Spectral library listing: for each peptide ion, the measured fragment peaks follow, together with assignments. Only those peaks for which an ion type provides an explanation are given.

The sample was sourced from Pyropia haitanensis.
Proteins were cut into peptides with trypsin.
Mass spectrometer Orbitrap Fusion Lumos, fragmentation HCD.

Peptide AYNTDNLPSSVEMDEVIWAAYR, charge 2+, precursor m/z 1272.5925
<pre>
    175.118,3 "y1"
    188.104,1 "int(NT-28)"
    198.087,2 "int(NT-18)"
    200.141,1 "int(NL-28)"
    207.112,4 "a2"
    216.098,4 "int(NT)"
    228.136,1 "int(NL)"
    235.108,3 "b2"
    278.114,2 "int(YN)"
    313.117,2 "int(NTD-18)"
    321.158,1 "a3"
    331.127,4 "int(NTD)"
    338.185,2 "y2"
    343.163,2 "int(DNL)"
    349.151,3 "b3"
    379.161,2 "int(YNT)"
    409.220,4 "y3"
    432.196,1 "b4-18"
    445.172,4 "int(NTDN)"
    450.196,3 "b4"
    480.259,7 "y4"
    500.239,1 "int(PSSVE)"
    547.220,2 "b5-18"
    565.232,3 "b5"
    661.257,2 "b6-18"
    662.250,5 "b6-17"
    666.339,13 "y5"
    774.350,2 "b7-18"
    775.332,8 "b7-17"
    779.428,8 "y6"
    792.358,10 "b7"
    878.491,4 "y7"
    1007.540,12 "y8"
    1122.552,5 "y9"
    1253.603,8 "y10"
    1364.656,2 "y11-18"
    1382.646,15 "y11"
    1481.710,6 "y12"
    1568.748,6 "y13"
    1655.775,6 "y14"
    1734.814,5 "y15-18"
    1752.817,100 "y15"
    1865.884,5 "y16"
</pre>
Match confidence: 0.99

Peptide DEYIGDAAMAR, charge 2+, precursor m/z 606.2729
<pre>
    136.075,39 "imm Y"
    143.117,7 "int(IG-28)"
    171.114,5 "int(IG)"
    175.119,12 "y1"
    217.081,17 "a2"
    245.077,55 "b2"
    408.144,19 "b3"
    519.272,22 "y5"
    634.291,8 "y6"
    691.322,100 "y7"
    804.405,44 "y8"
    967.471,23 "y9"
</pre>
Match confidence: 0.99

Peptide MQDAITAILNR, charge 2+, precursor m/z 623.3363
<pre>
    175.119,7 "y1"
    232.111,3 "a2"
    243.081,11 "b2-17"
    244.094,9 "int(QD)"
    260.108,26 "b2"
    289.164,6 "y2"
    300.158,3 "int(DAI)"
    315.133,8 "int(QDA)"
    358.109,4 "b3-17"
    375.135,28 "b3"
    402.248,12 "y3"
    429.146,5 "b4-17"
    446.174,16 "b4"
    515.333,9 "y4"
    548.814,7 "y10-18(2+)"
    549.309,5 "y10-17(2+)"
    586.369,21 "y5"
    687.417,83 "y6"
    800.501,37 "y7"
    871.536,32 "y8"
    969.544,3 "y9-17"
    986.564,100 "y9"
    1097.592,11 "y10-17"
    1114.626,8 "y10"
</pre>
Match confidence: 0.99

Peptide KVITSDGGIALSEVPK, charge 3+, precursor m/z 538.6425
<pre>
    147.112,13 "y1"
    157.133,27 "int(IA-28)"
    171.113,7 "int(GI)"
    185.130,12 "int(IA)"
    226.157,8 "y2-18"
    244.166,82 "y2"
    341.254,13 "b3"
    559.310,63 "y5"
    644.354,10 "b6"
    672.393,40 "y6"
    743.433,72 "y7"
    758.408,100 "b8"
    871.484,35 "b9"
    942.525,15 "b10"
</pre>
Match confidence: 0.99

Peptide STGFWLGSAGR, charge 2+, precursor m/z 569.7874
<pre>
    120.080,19 "imm F"
    143.117,11 "int(LG-28)"
    159.090,17 "imm W"
    161.093,13 "a2"
    171.078,15 "b2-18"
    171.111,8 "int(LG)"
    175.120,8 "y1"
    189.087,10 "b2"
    216.097,14 "int(GSA)"
    228.099,30 "b3-18"
    246.108,15 "b3"
    365.183,28 "y7-17(2+)"
    390.209,10 "y4"
    447.233,92 "y5"
    560.319,85 "y6"
    746.399,100 "y7"
    893.447,14 "y8"
    950.483,60 "y9"
</pre>
Match confidence: 0.99

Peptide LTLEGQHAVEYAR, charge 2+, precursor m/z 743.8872
<pre>
    136.077,2 "imm Y"
    175.119,15 "y1"
    187.144,28 "a2"
    197.128,16 "b2-18"
    209.106,3 "int(HA)"
    215.139,38 "b2"
    243.134,14 "int(LE)"
    246.155,9 "y2"
    310.214,29 "b3-18"
    323.148,5 "int(GQH)"
    344.185,5 "int(TLE)"
    409.224,25 "y3"
    423.218,21 "y7(2+)"
    457.270,6 "b4"
    478.237,4 "y8-18(2+)"
    478.740,5 "y8-17(2+)"
    515.761,26 "y9(2+)"
    538.266,29 "y4"
    571.273,13 "y10-18(2+)"
    580.284,22 "y10(2+)"
    619.315,5 "y5-18"
    624.341,5 "b6-18"
    628.316,8 "y11-17(2+)"
    636.824,43 "y11(2+)"
    637.331,70 "y5"
    678.338,5 "y12-18(2+)"
    678.842,6 "y12-17(2+)"
    687.350,25 "y12(2+)"
    687.849,27 "y12(2+)+i"
    708.371,85 "y6"
    734.884,14 "parent-18(2+)"
    735.388,20 "parent-17(2+)"
    751.411,9 "a7"
    761.402,4 "b7-18"
    779.405,9 "b7"
    828.394,7 "y7-17"
    845.430,100 "y7"
    850.444,13 "b8"
    973.485,19 "y8"
    1013.469,12 "y9-17"
    1030.512,95 "y9"
    1078.567,7 "b10"
    1141.540,7 "y10-18"
    1142.544,11 "y10-17"
    1159.556,64 "y10"
    1255.613,5 "y11-17"
    1272.637,39 "y11"
    1373.691,6 "y12"
</pre>
Match confidence: 0.99